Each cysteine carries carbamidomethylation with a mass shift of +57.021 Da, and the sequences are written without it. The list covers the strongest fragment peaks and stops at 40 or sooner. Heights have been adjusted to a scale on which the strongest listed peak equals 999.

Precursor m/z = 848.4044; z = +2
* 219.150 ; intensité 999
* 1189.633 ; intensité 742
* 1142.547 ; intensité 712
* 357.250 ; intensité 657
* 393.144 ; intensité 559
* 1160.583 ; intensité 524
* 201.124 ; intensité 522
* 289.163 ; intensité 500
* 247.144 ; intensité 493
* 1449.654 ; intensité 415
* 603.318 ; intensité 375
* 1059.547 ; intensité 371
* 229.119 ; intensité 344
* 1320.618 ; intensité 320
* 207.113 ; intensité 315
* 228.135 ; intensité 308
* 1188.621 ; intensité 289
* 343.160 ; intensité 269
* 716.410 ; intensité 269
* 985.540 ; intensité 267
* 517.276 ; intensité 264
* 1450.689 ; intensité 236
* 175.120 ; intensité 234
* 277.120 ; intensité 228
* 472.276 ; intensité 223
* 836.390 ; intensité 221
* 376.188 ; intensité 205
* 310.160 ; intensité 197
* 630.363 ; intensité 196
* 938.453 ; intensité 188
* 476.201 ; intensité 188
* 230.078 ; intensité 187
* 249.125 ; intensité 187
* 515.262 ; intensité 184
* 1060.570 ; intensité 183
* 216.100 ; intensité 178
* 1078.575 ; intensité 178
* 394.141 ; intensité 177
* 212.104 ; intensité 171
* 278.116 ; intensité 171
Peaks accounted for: y3 357.250, y4 472.276, y5 603.318, y6 716.410, y9 1059.547, y10 1160.583, y11 1320.618, y12 1449.654, b2 247.144, b3 376.188, a2 219.150
Ranked matches:
1. VFECTDDIIMDPIK, 0.99
Elemental formula: C74H118N16O25S2
Calculated mass: 1694.7895 Da
Matched intensity: 37%
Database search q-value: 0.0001
Precursor neutral mass: 1694.794 Da
Residues whose order the peaks leave open: V1-F2, D6-I8, P12-K14

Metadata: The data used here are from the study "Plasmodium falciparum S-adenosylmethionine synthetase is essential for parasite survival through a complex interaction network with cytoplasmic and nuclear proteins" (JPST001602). Recorded for this sample: organism: Plasmodium falciparum; strain: NF54; extract: streptavidin pull-down of biotinylated proteins; method: nanoLC-MS/MS Orbitrap Exploris 480 DDA positive mode. Protease: trypsin. The spectra were recorded with HCD fragmentation.